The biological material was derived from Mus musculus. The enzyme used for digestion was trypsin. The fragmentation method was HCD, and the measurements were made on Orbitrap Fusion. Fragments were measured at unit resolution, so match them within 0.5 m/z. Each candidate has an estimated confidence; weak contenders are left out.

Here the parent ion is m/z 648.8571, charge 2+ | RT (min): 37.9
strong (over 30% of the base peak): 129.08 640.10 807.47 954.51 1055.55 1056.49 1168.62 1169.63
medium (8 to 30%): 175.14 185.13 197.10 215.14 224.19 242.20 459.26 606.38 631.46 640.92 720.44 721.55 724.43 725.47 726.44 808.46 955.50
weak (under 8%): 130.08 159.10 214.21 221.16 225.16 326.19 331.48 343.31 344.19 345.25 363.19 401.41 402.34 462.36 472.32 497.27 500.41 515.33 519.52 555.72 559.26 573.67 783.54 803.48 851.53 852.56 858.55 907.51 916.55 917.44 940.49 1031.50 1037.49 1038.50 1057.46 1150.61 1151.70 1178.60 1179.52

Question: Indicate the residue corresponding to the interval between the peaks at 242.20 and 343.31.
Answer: The match is threonine (T): gap 101.11, residue mass 101.05.

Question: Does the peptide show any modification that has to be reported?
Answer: None to report.

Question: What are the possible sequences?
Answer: KLTFSNFGNLR
Probability correct: 0.99

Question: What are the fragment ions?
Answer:
1055.55	y9
1056.49	y9 M+1
640.10	prec-H2O²⁺
1168.62	y10
807.47	y7
954.51	y8
1169.63	y10 M+1
955.50	y8 M+1
242.20	b2
808.46	y7 M+1
175.14	y1
720.44	y6
459.26	y4
606.38	y5
224.19	b2-H2O
343.31	b3
1038.50	y9-NH3
402.34	y3
1037.49	y9-H2O
214.21	a2
559.26	b5-H2O
472.32	b4-H2O
326.19	b3-NH3
462.36	a4
1150.61	y10-H2O

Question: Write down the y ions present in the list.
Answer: y1, y3, y4, y5, y6, y7, y8, y9 and y10.

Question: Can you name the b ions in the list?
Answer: b2 and b3.

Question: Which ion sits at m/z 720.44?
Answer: m/z 720.44, ion y6, the last 6 residues (NFGNLR), charge 1+.